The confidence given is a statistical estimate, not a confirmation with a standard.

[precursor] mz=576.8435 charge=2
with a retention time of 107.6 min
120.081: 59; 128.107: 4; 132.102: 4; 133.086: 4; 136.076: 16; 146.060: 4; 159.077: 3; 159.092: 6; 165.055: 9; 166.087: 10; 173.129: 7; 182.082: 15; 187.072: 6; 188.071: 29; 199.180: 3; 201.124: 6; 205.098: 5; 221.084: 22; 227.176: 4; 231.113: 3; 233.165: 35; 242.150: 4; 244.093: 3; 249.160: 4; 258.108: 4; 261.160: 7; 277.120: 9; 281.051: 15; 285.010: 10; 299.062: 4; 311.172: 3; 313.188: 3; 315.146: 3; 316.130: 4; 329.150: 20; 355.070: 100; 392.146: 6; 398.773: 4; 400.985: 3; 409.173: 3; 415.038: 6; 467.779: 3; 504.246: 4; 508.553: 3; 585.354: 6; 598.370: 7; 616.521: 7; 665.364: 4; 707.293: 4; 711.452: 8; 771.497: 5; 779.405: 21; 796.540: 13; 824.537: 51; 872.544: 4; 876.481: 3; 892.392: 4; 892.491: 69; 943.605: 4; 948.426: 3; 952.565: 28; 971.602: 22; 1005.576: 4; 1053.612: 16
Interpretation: VTQLRLIFY
Match confidence: very high
Modified residues: none
Molecular formula: C56H89N13O13
Calculated monoisotopic mass: 1151.6703 Da
Error: +1.9 ppm
Matched intensity: 36%
Bond coverage: 6 of 8
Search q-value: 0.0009
From protein: Large neutral amino acids transporter small subunit 4 (SLC43A2, Q8N370)
Location: 333-341
Protein's organism: Homo sapiens
Observed mass: 1151.672 Da
Residues the ladder does not order: Q3-R5
Annotation:
- 120.081: Imm-F
- 136.076: Imm-Y
- 173.129: a2
- 182.082: y1
- 201.124: b2
- 311.172: b3-18
- 329.150: y2
- 598.370: b5
- 711.452: b6
- 796.540: a7
- 824.537: b7
- 943.605: a8
- 952.565: y7
- 971.602: b8
- 1053.612: y8

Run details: Sample: Homo sapiens. Experimental condition: material: primary tumor tissue (colon); clinical group: colorectal signet ring cell carcinoma; extract: HLA class I peptides (W6/32 immunoprecipitation). Digestion enzyme: none used. The peptides were measured on Orbitrap Ascend.